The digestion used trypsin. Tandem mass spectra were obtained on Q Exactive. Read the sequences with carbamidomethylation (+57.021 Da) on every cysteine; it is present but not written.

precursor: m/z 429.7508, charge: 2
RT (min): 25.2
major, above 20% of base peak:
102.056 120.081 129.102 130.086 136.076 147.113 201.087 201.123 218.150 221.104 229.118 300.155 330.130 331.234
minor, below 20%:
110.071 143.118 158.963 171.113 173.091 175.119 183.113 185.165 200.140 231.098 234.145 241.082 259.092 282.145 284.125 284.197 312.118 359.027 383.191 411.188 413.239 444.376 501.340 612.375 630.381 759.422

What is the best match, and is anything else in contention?
VEEAVIAK
Match confidence: secure, 99%

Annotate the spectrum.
{"102.056": "imm E", "129.102": "y1-H2O", "130.086": "y1-NH3", "143.118": "int(AV-CO)", "147.113": "y1", "171.113": "int(AV)", "173.091": "int(EA-CO)", "200.140": "y2-H2O", "201.087": "int(EA)", "201.123": "a2", "218.150": "y2", "229.118": "b2", "231.098": "int(EE-CO)", "241.082": "int(EE-H2O)", "259.092": "int(EE)", "282.145": "int(EAV-H2O)", "284.197": "int(AVI)", "300.155": "int(EAV)", "312.118": "int(EEA-H2O)", "330.130": "int(EEA)", "331.234": "y3", "411.188": "b4-H2O", "413.239": "int(EAVI)", "501.340": "y5", "612.375": "y6-H2O", "630.381": "y6", "759.422": "y7"}

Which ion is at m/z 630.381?
It is y6 at m/z 630.381: the last 6 residues (EAVIAK), charge 1+.

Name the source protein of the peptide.
DUF3798 domain-containing protein (FUT82_04205, A0A0B7GZD5, Treponema phagedenis), residues 302 to 309.

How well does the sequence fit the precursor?
With a calculated m/z of 429.7502, the error comes to +1.4 ppm.